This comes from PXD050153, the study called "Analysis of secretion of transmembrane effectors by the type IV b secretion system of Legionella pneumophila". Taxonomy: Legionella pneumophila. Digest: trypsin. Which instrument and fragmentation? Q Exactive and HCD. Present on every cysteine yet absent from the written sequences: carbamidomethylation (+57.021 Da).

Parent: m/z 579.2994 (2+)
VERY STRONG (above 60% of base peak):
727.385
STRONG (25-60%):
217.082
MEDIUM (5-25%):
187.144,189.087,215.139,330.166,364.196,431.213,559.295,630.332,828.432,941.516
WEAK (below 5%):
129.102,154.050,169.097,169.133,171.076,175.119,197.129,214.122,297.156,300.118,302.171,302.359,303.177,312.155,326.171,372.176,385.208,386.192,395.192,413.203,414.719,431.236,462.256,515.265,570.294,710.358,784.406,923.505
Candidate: SELTPAQQQR [near certain]
Modified residues: none
Elemental formula: C47H80N16O18
Calculated monoisotopic mass: 1156.5836 Da
Intensity explained: 92%
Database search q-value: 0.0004
From protein: ATP synthase subunit delta (atpH, Q5ZR98)
Residues: 118-127
Taxon: Legionella pneumophila
Precursor neutral mass: 1156.584 Da
Termini: one end was not made by the enzyme
Order taken from the database: S1-E2
Fragment ions: 169.097 PA internal | 175.119 y1 | 187.144 LT-28 internal | 189.087 a2 | 197.129 LT-18 internal | 215.139 LT internal | 217.082 b2 | 297.156 PAQ internal | 302.171 a3 | 303.177 y2 | 312.155 b3-18 | 330.166 b3 | 364.196 y6^2+ | 413.203 b4-18 | 414.719 y7^2+ | 431.213 b4 | 431.236 y3 | 462.256 y8-18^2+ | 559.295 y4 | 570.294 parent-18^2+ | 630.332 y5 | 710.358 y6-17 | 727.385 y6 | 828.432 y7 | 923.505 y8-18 | 941.516 y8